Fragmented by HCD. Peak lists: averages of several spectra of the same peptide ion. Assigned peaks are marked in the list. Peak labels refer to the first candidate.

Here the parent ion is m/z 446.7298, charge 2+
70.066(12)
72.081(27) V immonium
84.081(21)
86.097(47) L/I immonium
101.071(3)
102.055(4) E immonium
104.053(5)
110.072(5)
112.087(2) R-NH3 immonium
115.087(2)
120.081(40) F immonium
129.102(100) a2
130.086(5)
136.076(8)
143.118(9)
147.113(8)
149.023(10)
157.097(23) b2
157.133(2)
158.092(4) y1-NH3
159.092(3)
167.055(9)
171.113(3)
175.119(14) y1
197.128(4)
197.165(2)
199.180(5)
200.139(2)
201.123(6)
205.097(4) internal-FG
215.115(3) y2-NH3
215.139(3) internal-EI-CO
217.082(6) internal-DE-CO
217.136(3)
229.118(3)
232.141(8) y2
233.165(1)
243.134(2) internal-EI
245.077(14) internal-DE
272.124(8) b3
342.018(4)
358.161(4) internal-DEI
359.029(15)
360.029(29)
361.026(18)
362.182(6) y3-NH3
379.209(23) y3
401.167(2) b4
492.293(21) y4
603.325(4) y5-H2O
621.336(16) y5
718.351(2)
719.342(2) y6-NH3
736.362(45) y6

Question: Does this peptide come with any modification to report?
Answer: Modifications to report: none.

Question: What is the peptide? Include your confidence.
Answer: GVDEIFGR, high

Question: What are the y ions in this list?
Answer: y1, y2, y3, y4, y5 and y6.